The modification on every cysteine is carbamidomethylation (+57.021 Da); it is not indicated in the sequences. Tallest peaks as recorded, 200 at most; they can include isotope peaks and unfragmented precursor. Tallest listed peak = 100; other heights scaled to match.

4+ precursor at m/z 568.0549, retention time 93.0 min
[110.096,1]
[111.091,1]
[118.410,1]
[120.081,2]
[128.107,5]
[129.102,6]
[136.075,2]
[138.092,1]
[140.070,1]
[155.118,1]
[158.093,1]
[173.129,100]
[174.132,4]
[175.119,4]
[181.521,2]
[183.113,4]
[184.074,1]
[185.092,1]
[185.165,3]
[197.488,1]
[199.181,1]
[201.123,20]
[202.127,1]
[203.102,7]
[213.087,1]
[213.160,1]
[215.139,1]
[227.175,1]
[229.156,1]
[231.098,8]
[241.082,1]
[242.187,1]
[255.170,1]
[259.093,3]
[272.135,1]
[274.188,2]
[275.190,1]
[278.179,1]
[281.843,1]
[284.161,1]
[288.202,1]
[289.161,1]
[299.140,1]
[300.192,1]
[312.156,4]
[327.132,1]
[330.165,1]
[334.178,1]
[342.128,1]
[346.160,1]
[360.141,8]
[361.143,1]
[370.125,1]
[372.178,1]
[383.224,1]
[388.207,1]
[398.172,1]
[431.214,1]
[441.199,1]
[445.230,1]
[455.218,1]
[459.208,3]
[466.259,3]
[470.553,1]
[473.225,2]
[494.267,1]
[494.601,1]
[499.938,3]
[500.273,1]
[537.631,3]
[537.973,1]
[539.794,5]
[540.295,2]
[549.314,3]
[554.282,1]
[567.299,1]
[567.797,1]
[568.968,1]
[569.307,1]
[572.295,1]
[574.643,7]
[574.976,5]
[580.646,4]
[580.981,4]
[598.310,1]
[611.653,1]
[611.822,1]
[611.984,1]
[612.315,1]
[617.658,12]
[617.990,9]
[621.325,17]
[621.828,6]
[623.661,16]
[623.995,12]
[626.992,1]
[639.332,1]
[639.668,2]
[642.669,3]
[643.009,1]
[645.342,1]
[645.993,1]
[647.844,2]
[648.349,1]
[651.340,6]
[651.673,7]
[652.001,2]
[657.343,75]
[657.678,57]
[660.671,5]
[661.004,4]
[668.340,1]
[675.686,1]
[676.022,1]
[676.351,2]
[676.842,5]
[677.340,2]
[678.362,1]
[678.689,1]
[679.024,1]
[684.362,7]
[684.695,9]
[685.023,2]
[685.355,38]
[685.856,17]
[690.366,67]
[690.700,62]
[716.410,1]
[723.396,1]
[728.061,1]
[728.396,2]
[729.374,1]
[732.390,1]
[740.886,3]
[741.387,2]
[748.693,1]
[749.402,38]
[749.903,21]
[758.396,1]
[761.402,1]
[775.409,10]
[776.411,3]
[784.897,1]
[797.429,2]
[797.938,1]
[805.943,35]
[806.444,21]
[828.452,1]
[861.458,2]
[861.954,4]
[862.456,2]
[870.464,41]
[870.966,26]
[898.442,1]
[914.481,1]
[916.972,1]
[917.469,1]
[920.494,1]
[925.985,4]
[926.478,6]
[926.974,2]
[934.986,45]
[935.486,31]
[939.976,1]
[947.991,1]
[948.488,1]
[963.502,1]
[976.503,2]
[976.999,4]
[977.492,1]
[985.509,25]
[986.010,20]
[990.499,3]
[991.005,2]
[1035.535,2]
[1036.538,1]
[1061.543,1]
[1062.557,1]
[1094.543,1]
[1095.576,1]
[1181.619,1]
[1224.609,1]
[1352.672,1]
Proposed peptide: SLVTEELKQYFRPEFLNR (0.99)
Modifications: none; Bond coverage: 16 of 17; Neutral mass: 2268.190 Da
Fragment ions:
  120.081 immonium F
  136.075 immonium Y
  158.093 y1-17
  173.129 a2
  174.132 a2 13C
  175.119 y1
  183.113 b2-18
  185.165 internal LV-28
  201.123 b2
  202.127 b2 13C
  203.102 internal TE-28
  213.087 internal TE-18
  213.160 internal LV
  231.098 internal TE
  241.082 internal EE-18
  242.187 internal LK
  259.093 internal EE
  272.135 y2-17
  289.161 y2
  300.192 b3
  312.156 internal VTE-18
  330.165 internal VTE
  342.128 internal TEE-18
  360.141 internal TEE
  361.143 internal TEE 13C
  372.178 internal EEL
  388.207 y6^2+
  459.208 internal VTEE
  466.259 y7^2+
  473.225 internal TEEL
  499.938 y11^3+
  500.273 internal EELK
  537.631 y12^3+
  539.794 y8^2+
  540.295 y8^2+ 13C
  549.314 y4
  580.646 y13^3+
  580.981 y13^3+ 13C
  621.325 y9^2+
  621.828 y9^2+ 13C
  623.661 y14^3+
  623.995 y14^3+ 13C
  657.343 y15^3+
  657.678 y15^3+ 13C
  676.351 y10-18^2+
  676.842 y10-17^2+
  677.340 y10-17^2+ 13C
  678.362 y5
  685.355 y10^2+
  685.856 y10^2+ 13C
  690.366 y16^3+
  690.700 y16^3+ 13C
  728.061 y17^3+
  728.396 y17^3+ 13C
  740.886 y11-17^2+
  741.387 y11-17^2+ 13C
  749.402 y11^2+
  749.903 y11^2+ 13C
  775.409 y6
  776.411 y6 13C
  797.429 y12-17^2+
  805.943 y12^2+
  806.444 y12^2+ 13C
  861.458 y13-18^2+
  861.954 y13-17^2+
  862.456 y13-17^2+ 13C
  870.464 y13^2+
  870.966 y13^2+ 13C
  914.481 y7-17
  926.478 y14-17^2+
  926.974 y14-17^2+ 13C
  934.986 y14^2+
  935.486 y14^2+ 13C
  976.503 y15-18^2+
  976.999 y15-17^2+
  985.509 y15^2+
  986.010 y15^2+ 13C
  1224.609 y9-17
  1352.672 y10-17

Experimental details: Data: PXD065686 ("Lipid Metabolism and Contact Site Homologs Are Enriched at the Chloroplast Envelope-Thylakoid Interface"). Sample source (organism): Lathyrus oleraceus. Experimental condition: material: chloroplast membrane fraction; extract: sucrose gradient membrane fraction, in-gel tryptic digest. Cleaved with trypsin. The experiment used Orbitrap Eclipse as its mass spectrometer.